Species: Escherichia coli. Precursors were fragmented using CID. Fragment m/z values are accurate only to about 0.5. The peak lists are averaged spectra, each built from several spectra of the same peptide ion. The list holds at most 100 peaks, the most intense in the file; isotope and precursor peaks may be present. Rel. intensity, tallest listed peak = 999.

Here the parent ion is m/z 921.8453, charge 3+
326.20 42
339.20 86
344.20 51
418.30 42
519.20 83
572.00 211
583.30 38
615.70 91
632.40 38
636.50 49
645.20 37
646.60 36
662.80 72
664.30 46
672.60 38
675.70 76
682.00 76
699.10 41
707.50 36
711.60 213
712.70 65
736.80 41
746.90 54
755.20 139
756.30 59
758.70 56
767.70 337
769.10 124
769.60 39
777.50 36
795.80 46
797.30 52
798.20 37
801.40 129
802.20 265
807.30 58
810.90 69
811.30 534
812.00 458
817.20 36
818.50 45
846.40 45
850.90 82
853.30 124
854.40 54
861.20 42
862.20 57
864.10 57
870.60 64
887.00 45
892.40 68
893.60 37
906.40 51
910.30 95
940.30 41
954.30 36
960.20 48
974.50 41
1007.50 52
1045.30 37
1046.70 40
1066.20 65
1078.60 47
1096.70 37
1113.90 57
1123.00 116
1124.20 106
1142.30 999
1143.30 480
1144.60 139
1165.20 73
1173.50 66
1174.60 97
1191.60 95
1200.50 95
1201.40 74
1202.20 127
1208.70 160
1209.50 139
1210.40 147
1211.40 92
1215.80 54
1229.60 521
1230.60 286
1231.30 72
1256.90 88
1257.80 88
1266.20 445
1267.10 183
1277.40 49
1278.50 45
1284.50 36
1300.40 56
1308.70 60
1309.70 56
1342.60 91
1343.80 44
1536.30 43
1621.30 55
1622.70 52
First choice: VMIPLKPEVDIDALSPDLNALTAISK
Confidence: almost certain
Elemental formula: C124H211N29O39S | Bonds covered: 9 of 25 | Source protein: Uncharacterized isomerase YddE (yddE, P37757) | Protein positions: 164-189 | Taxon: Escherichia coli
Interpreted peaks: y11 = 1142.30, b15^2 = 811.30, y12 = 1229.60, y11 M+1 = 1143.30, b14^2 = 767.70, y12 M+1 = 1230.60, b13^2 = 711.60, y11^2 = 572.00, y23^2 = 1210.40, b21^2 = 1123.00, b23-18^2 or b23-17^2 = 1200.50, y13 = 1342.60, b24-18^2 = 1256.90, y5 = 519.20, b16-18^2 = 850.90, b9 = 1007.50, b3 = 344.20, y4 = 418.30, b3-18 = 326.20, y6 = 632.40, y14^2 = 707.50